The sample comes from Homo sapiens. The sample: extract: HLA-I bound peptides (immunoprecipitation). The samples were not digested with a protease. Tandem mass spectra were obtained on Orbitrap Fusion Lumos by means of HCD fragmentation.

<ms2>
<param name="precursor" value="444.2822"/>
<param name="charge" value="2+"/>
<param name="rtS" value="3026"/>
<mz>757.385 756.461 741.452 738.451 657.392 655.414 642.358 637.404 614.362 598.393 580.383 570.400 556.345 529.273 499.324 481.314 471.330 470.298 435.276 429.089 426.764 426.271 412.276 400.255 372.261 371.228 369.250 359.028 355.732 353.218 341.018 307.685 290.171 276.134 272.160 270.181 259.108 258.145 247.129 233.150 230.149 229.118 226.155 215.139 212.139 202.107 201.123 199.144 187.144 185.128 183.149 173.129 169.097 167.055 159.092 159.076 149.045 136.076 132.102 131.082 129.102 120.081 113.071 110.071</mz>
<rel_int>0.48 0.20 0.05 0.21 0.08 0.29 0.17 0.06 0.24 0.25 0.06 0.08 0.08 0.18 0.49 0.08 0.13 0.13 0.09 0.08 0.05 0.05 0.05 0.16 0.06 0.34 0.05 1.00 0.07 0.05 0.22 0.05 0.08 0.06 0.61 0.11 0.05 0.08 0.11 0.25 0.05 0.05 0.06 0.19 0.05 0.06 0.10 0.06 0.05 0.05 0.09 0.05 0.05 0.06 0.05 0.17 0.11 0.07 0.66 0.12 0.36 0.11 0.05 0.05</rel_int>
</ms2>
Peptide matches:
#1 KTAVVVGTI - 99%
Intensity explained: 53%
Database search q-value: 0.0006
Protein: Large ribosomal subunit protein eL18 (RPL18, Q07020)
Position in protein: 78-86
Residues whose order the peaks leave open: K1-T2, A3-V4
Peak identities:
ion	m/z
y1	132.102
y3-H2O	272.160
b5	499.324
y4-H2O	371.228
b7	655.414
y2	233.150
b6	598.393
b8-H2O	738.451
b8	756.461
y2-H2O	215.139
internal GT	159.076
b4	400.255
a5	471.330
y5-H2O	470.298
internal GT-CO	131.082
internal AVV	270.181
precursor-H2O++	435.276
a6	570.400
y3	290.171
b5-H2O	481.314
internal VGT	258.145
b6-H2O	580.383
a4	372.261
b7-H2O	637.404
internal VV	199.144
internal AVVV	369.250
b2	230.149
y8-H2O	741.452
b2-H2O	212.139